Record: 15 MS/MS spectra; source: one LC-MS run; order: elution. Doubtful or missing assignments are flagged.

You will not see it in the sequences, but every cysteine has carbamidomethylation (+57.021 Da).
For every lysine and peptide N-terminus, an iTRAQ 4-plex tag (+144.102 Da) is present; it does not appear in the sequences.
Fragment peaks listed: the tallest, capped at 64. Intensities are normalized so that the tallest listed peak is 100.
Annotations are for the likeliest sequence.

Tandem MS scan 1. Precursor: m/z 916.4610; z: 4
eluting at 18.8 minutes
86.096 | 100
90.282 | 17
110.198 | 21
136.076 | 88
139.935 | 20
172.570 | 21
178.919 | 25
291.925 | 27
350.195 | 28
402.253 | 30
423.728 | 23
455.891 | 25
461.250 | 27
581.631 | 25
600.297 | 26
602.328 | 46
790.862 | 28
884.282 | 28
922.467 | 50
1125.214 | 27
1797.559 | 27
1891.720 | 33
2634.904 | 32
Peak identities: immonium L/I 86.096, immonium Y 136.076, y2-17 402.253, b4 602.328, y6 922.467
Top hit: TLDQPFMLYLAYNAPHLPNDNPAPDQYQK (confidence 60%)

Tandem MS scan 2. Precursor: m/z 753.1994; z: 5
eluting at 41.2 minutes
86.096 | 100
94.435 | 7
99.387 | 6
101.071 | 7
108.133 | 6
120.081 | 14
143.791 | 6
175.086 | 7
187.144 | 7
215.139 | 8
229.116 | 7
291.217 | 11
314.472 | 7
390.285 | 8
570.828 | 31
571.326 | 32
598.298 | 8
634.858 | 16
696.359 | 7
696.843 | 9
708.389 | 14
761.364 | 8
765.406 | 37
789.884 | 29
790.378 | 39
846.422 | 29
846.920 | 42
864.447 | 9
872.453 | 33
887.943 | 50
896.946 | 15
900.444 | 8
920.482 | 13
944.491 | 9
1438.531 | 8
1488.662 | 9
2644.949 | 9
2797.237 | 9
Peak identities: immonium L/I 86.096, immonium Q 101.071, immonium F 120.081, int. TI-28 187.144, int. TI 215.139, int. LD 229.116, y1 291.217, y2 390.285, y9(2+) 570.828, y9(2+) iso1 571.326, y10(2+) 634.858, y11(2+) 708.389, b11(2+) 761.364, y12(2+) 765.406, b12(2+) 789.884, b13(2+) 846.422, b13(2+) iso1 846.920, y14(2+) 872.453, b14-18(2+) 887.943, b14(2+) 896.946, y15-17(2+) 920.482, b15-18(2+) 944.491
Top hit: ELEETIRPYDMGITLLDVNFQAARPPEEVK (confidence 90%)
Mods: only the fixed ones; Precursor error: +0.4 ppm; Bonds covered: 11 of 29

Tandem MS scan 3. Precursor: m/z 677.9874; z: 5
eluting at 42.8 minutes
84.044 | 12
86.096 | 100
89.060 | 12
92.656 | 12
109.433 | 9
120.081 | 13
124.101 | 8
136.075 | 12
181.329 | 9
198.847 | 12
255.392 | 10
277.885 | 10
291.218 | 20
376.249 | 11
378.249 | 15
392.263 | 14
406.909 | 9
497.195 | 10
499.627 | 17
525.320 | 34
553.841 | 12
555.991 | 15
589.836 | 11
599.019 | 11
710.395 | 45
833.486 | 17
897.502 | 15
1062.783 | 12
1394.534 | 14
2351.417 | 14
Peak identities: immonium L/I 86.096, immonium F 120.081, immonium Y 136.075, y1 291.218, y2 378.249, y3 525.320, b13(3+) 555.991, y5 710.395, b13(2+) 833.486, b15(2+) 897.502
Top hit: LANKPGVHIYNLGAGVGNSVLDVVNAFSK (confidence 60%)

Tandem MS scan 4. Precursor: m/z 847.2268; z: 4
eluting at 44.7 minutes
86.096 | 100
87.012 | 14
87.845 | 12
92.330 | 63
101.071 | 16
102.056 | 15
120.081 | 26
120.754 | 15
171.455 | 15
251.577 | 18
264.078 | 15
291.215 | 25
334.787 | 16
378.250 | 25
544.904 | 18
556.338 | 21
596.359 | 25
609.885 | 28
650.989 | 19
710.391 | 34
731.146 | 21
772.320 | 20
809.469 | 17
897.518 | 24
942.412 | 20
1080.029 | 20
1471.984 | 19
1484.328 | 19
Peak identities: immonium L/I 86.096, immonium F 120.081, y1 291.215, y2 378.250, y4 596.359, b9(2+) 609.885, y5 710.391, y6 809.469, b15(2+) 897.518
Top hit: LANKPGVHIYNLGAGVGNSVLDVVNAFSK (confidence 90%)
Mods: only the fixed ones; Precursor error: -3.0 ppm; Bonds covered: 7 of 28

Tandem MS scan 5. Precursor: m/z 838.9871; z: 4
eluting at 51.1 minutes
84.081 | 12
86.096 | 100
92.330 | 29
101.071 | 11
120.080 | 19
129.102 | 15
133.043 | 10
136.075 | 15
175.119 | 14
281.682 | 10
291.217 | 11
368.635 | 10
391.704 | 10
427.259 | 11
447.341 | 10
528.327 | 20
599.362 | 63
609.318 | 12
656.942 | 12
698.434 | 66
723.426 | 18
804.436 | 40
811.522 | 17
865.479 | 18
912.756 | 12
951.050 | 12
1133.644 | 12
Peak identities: immonium L/I 86.096, y1 291.217, b4 528.327, b5 599.362, b6 698.434, y12(2+) 723.426, y6 804.436, b7 811.522, y8 1133.644
Top hit: GNLVAVISNGTAVLGLGNIGALAGKPVMEGK (confidence 90%)
Mods: only the fixed ones; Precursor error: -2.5 ppm; Bonds covered: 8 of 30

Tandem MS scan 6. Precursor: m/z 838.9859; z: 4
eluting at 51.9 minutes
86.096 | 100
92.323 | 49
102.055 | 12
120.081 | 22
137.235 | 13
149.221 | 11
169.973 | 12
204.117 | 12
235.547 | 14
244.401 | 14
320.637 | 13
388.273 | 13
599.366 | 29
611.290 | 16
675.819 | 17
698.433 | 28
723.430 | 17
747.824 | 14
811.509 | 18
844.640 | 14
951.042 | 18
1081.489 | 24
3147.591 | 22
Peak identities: immonium L/I 86.096, immonium E 102.055, b5 599.366, b6 698.433, y12(2+) 723.430, b7 811.509
Top hit: GNLVAVISNGTAVLGLGNIGALAGKPVMEGK (confidence 60%)

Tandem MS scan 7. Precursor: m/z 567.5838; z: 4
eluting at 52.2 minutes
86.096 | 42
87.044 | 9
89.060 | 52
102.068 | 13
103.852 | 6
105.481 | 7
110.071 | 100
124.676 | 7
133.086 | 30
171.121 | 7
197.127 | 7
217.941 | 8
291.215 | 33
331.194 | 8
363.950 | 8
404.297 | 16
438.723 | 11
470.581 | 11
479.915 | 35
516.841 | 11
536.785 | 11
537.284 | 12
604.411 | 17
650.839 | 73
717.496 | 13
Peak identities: immonium L/I 86.096, immonium H 110.071, int. PV 197.127, y1 291.215, y2 404.297, b6(2+) 438.723, b11(3+) 479.915, b8(2+) 536.785, b8(2+) iso1 537.284, y4 604.411, b10(2+) 650.839, y5 717.496
Top hit: GRNEQFPVLDHLLSIIK (confidence 98%)
Mods: only the fixed ones; Precursor error: +0.9 ppm; Bonds covered: 8 of 16

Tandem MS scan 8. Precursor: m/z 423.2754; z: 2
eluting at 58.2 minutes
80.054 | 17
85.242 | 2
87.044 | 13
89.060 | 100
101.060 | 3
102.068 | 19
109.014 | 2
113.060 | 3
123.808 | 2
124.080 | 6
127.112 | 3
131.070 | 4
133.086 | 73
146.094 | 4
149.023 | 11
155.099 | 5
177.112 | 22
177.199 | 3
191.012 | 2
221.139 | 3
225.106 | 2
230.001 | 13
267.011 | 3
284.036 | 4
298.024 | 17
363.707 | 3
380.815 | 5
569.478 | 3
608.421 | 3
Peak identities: no ion series assigned
Top hit: no peptide assigned

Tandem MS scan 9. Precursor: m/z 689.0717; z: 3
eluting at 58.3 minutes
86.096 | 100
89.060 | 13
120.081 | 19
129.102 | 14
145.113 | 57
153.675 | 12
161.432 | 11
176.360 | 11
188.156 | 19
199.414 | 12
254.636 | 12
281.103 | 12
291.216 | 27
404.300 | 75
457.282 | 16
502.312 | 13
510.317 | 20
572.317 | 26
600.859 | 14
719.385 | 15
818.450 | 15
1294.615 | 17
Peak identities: immonium L/I 86.096, immonium F 120.081, y1 291.216, y2 404.300, b3 457.282, y6(2+) 510.317, b4 572.317, b5 719.385, b6 818.450
Top hit: ALQDFVIDKIDDLK (confidence 95%)
Mods: only the fixed ones; Precursor error: +4.9 ppm; Bonds covered: 7 of 13

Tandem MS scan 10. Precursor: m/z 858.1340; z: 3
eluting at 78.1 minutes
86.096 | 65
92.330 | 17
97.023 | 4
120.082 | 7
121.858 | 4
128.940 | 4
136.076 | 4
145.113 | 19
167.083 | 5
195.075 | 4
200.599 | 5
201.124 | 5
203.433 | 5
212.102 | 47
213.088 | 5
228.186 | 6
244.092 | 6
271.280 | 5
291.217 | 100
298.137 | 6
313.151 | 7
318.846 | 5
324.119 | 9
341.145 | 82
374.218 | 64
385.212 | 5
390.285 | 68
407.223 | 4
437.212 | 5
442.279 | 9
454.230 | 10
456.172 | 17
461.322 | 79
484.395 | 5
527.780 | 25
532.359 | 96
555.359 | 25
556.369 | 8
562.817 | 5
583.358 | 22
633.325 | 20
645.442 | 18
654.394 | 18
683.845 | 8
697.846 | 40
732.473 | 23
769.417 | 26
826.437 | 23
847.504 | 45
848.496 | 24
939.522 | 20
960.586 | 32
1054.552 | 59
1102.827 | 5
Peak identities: no ion series assigned
Top hit: no reliable match

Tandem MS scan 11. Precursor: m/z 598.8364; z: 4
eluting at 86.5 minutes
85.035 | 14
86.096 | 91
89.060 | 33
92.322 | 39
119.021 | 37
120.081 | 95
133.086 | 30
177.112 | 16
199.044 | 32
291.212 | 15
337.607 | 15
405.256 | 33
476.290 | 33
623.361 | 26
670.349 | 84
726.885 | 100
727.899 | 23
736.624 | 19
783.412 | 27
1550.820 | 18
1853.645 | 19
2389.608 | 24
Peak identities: no ion series assigned
Top hit: no reliable match

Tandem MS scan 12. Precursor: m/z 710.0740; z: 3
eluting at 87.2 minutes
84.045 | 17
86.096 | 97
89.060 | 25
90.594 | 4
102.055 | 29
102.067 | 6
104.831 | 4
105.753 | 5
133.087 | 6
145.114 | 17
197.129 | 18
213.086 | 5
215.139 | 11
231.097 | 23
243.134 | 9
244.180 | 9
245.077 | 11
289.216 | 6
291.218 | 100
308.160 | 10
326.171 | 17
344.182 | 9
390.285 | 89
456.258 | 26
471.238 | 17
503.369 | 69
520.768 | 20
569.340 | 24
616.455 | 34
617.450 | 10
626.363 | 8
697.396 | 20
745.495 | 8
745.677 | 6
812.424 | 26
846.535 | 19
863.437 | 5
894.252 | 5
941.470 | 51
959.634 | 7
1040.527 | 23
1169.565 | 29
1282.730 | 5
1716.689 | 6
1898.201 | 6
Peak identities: immonium E-18 84.045, immonium L/I 86.096, immonium E 102.055, int. IT-18 197.129, int. PD 213.086, int. IT 215.139, int. TE 231.097, int. EI 243.134, b1 244.180, int. DE 245.077, y1 291.218, int. PDI 326.171, int. EIT 344.182, y2 390.285, b3 456.258, y3 503.369, b4 569.340, y4 616.455, b5 626.363, b6 697.396, y5 745.495, b7 812.424, y6 846.535, b8 941.470, y7 959.634, b9 1040.527, b10 1169.565
Top hit: VPDIGADEVEITEILVK (confidence 99%)
Mods: only the fixed ones; Precursor error: +3.9 ppm; Bonds covered: 15 of 16

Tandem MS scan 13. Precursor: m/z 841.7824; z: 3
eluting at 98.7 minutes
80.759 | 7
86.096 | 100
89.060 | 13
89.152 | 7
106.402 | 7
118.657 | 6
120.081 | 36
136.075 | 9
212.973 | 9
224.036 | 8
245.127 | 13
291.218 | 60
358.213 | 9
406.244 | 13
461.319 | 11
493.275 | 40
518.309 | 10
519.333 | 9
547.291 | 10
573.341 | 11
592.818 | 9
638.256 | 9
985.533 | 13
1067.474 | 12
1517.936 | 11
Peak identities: immonium L/I 86.096, immonium F 120.081, y1 291.218, int. PFI 358.213, y2 406.244, y3 519.333, b4 573.341, b9 985.533
Top hit: VSLELGGNAPFIVFDDADLDK (confidence 90%)
Mods: only the fixed ones; Precursor error: +4.2 ppm; Bonds covered: 5 of 20

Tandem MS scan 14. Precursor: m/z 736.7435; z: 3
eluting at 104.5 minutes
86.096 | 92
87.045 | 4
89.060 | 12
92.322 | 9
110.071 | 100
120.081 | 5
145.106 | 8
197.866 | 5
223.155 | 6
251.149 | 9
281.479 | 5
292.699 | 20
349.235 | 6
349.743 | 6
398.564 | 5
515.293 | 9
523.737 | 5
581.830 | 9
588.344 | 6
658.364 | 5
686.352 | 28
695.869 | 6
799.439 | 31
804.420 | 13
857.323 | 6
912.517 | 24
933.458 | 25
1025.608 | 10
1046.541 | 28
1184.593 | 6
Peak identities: immonium L/I 86.096, immonium H 110.071, int. HL-28 223.155, int. HL 251.149, y8(2+) 581.830, b6 804.420, y7 1025.608, b8 1046.541
Top hit: ETQTSILEHHLLELEK (confidence 50%)

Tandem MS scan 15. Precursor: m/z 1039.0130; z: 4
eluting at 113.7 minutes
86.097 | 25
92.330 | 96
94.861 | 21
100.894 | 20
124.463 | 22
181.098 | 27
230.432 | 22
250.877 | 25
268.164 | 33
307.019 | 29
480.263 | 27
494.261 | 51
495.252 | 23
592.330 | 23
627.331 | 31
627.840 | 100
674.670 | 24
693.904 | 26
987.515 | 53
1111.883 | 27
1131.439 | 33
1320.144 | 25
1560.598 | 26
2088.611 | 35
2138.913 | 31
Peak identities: immonium L/I 86.097, int. PVA 268.164, b8(2+) 494.261, b11(2+) 627.840, b8 987.515
Top hit: ALAHFM[Oxidation]GVPVAIAPTIASTDAPCSALSVIYTDEGEFDR (confidence 60%)

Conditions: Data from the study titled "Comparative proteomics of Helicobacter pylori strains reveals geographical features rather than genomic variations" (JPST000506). Bacterial cell lysates digested with trypsin, with phosphopeptide analysis; LC-MS/MS on Q Exactive and TripleTOF 5600 instruments. The sample: organism: Helicobacter pylori. The sample was digested using trypsin.